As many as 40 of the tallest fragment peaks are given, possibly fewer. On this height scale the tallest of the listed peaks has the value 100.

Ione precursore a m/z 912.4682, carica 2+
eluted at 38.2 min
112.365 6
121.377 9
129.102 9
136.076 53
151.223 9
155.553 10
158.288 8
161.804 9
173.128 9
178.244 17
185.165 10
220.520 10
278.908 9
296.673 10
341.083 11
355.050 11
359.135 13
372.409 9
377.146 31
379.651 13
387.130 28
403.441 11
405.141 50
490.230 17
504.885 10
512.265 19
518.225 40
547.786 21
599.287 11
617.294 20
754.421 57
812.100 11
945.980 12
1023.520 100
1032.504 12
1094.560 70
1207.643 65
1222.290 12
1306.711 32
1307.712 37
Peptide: N(-nh3)GSYIVIAPGDHELTVR (prob. 0.35)
Peaks accounted for: 136.08: imm(Y); 377.15: a4; 387.13: b4-H2O; 405.14: b4; 490.23: a5; 512.27: y9++; 518.23: b5; 547.79: y10++; 599.29: b6-H2O; 617.29: b6; 754.42: y6; 1023.52: y9; 1094.56: y10; 1207.64: y11; 1306.71: y12; 1307.71: y12 13C

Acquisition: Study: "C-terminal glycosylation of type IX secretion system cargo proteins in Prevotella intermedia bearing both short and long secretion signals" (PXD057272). Sampled organism(s): Prevotella intermedia ATCC 25611 = DSM 20706. The study characterises C-terminal glycosylation and signal cleavage of type IX secretion system cargo proteins in Prevotella intermedia, which carry short or long C-terminal signal domains. Membrane and outer membrane vesicle fractions were partially deglycosylated, separated by SDS-PAGE into gel segments and analysed by LC-MS/MS; culture fluid proteins below 10 kDa were analysed to locate cleavage sites. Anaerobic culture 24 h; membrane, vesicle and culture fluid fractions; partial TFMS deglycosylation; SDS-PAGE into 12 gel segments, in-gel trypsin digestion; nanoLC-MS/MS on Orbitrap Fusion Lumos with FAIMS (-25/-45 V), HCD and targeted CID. The sample: strain: ATCC 25611; medium: brain-heart infusion and tryptic soy broth with hemin, vitamin K and cysteine; time: 24 h growth. Protease for the digest: trypsin. The measurements were made on Orbitrap Fusion Lumos.